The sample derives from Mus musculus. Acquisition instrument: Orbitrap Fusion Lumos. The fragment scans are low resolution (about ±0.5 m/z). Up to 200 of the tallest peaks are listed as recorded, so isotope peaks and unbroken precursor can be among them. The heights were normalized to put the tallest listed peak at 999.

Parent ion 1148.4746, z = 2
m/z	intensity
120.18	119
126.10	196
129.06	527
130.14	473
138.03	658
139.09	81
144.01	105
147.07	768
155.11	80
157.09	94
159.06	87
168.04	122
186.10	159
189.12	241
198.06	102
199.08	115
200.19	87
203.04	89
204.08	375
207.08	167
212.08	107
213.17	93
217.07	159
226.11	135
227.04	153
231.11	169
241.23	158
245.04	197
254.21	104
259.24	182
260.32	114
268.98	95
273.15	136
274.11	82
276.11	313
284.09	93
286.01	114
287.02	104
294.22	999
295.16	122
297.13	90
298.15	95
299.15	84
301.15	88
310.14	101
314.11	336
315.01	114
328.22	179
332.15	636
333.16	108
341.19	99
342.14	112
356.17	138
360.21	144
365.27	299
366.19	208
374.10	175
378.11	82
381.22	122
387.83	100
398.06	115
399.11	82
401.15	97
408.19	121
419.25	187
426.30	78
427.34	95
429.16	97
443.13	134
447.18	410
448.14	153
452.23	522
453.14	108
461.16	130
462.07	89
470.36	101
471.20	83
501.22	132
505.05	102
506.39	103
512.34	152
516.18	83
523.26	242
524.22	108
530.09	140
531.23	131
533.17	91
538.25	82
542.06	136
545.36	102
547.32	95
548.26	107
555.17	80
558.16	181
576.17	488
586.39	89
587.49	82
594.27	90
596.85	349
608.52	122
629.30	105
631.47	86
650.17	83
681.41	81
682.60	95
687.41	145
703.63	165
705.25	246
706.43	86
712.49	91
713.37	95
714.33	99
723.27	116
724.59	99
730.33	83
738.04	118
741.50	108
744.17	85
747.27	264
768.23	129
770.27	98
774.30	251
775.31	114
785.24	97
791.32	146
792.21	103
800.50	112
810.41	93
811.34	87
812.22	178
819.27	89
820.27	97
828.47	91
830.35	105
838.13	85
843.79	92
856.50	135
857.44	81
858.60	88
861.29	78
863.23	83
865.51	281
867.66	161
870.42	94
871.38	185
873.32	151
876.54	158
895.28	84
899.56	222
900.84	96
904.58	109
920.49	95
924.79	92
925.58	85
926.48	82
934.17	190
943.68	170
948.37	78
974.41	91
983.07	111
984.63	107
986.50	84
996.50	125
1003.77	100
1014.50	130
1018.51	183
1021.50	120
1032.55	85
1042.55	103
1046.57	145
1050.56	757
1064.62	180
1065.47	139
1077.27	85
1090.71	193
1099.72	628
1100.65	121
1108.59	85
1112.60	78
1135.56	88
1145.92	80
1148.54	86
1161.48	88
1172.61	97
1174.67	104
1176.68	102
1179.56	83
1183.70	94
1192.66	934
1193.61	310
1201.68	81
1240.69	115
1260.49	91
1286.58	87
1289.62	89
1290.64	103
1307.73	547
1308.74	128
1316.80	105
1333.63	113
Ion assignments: F immonium = 120.18 | y1-H2O = 129.06 | y1 = 147.07 | b2-H3PO4 = 217.07 | y2-H2O = 276.11 | y2 = 294.22 | b2-H2O = 297.13 | b3-H3PO4 = 332.15 | y3 = 365.27 | b4-H3PO4 = 447.18 | b4-H3PO4 13C = 448.14 | y4 = 452.23 | y4 13C = 453.14 | y5 = 523.26 | y5 13C = 524.22 | b5-H3PO4 = 576.17 | y6 = 594.27 | y12²⁺ = 596.85 | y7 = 681.41 | b6-H3PO4 = 705.25 | b6-H3PO4 13C = 706.43 | b6-H2O = 785.24 | y9 = 865.51 | y10 = 1021.50 | p-H3PO4²⁺ = 1099.72 | y11 = 1135.56 | b10 = 1161.48 | y12 = 1192.66 | y12 13C = 1193.61 | y13 = 1307.73 | y13 13C = 1308.74
Rank 1: S[Phospho]FDDEESVDGNRPSSAASAFK (confidence 0.98)
Modified residues: phosphorylation on S1; Formula: C92H139N26O41P; Error: +0.8 ppm; Backbone bonds with an ion: 12 of 20; From protein: CLIP-associating protein 2 (Clasp2, Q8BRT1); Position in protein: 14-34; Organism: Mus musculus; Order not shown by the fragments: S1-V8, P13-S14